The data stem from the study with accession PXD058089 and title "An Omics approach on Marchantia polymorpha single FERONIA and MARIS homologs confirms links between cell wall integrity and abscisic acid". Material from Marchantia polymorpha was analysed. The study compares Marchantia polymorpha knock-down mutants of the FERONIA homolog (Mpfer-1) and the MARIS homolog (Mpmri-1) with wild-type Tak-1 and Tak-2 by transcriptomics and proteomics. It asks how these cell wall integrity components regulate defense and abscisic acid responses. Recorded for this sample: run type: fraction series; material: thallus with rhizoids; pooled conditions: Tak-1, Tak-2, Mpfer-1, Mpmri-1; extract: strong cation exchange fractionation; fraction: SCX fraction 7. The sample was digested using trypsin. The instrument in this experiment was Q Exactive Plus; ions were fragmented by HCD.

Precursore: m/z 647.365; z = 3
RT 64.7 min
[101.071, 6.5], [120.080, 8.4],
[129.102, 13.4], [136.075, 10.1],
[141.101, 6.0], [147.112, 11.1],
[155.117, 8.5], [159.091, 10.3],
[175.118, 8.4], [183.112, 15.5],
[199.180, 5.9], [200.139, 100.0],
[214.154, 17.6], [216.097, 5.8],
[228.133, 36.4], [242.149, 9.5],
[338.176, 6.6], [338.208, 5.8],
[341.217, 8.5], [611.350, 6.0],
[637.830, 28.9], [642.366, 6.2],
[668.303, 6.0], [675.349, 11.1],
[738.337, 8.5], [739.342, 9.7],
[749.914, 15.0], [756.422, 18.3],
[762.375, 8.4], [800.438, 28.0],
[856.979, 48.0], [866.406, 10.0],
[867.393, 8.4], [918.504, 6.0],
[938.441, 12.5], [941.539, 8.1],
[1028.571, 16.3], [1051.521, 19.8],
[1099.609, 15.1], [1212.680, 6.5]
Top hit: NILTSQALASGKPANVVEK (prob. 0.99)
Molecular formula: C84H146N24O28 | Matched intensity: 58% | Bonds covered: 10 of 18 | Order taken from the database: N1-I2, S5-Q6, G11-K12, P13-E18
Explained peaks: imm. Q 101.071, y1-H2O+ 129.102, y1+ 147.112, a2+ 200.139, internal SQ 216.097, b2+ 228.133, b3+ 341.217, y13++ 642.366, y15++ 749.914, y7+ 756.422, y16++ 800.438, y17++ 856.979, y9+ 941.539, y10+ 1028.571, y11+ 1099.609, y12+ 1212.680